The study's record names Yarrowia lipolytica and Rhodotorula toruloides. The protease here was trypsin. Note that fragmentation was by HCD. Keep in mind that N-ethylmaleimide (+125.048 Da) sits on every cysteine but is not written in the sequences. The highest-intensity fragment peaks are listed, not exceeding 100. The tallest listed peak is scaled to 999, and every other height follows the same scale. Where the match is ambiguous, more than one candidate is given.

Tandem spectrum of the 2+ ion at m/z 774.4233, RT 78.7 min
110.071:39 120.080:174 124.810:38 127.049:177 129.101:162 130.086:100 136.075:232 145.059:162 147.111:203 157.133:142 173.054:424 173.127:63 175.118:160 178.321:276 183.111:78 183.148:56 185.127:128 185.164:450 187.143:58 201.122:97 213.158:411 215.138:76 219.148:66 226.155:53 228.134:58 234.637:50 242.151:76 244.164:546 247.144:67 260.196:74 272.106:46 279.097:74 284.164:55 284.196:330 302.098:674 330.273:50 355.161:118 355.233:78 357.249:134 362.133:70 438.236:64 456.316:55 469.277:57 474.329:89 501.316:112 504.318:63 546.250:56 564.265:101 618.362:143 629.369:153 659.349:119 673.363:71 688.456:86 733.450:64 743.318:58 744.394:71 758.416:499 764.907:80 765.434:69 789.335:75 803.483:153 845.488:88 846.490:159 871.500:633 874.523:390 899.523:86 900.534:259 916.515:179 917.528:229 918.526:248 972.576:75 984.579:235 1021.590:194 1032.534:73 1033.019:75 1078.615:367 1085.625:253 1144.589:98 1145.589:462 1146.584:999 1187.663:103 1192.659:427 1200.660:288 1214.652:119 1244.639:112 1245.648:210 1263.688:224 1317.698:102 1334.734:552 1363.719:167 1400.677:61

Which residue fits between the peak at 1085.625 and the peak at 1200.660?
The match is aspartate (D): gap 115.035, residue mass 115.027.

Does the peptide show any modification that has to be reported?
No, nothing to report.

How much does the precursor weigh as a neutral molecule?
First m/z − 1.00728, then × 2: 1546.832 Da.

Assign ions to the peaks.
y(7): 871.500
y(6): 758.416
y(10): 1200.660
y(9): 1085.625
y(8): 984.579
imm Y: 136.075
y(11): 1363.719
y(1): 175.118
y(5): 629.369
a(2): 157.133
b(2): 185.127
b(6)-18: 659.349
y(4): 501.316
b(5): 564.265
y(11)-18(2+): 673.363
b(5)-18: 546.250

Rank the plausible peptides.
ALYDTLLEQNLVR
Estimated confidence: 99%

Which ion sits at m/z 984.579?
The peak at m/z 984.579 comes from y(8), that is, the last 8 residues (LLEQNLVR), charge 1+.

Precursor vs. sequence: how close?
The m/z calculates to 774.4250, so the error is -2.2 ppm.

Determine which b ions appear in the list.
b2 and b5.

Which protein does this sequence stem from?
BY PROTMAP: gi|647401714|emb|CDR48069.1| RHTO0S16e00606g1_1 [Rhodosporidium toruloides] (FGENESH: predicted gene_9.131, A0A0K3CGU6, Rhodotorula toruloides), residues 324 to 336 (shared; other genes: 3).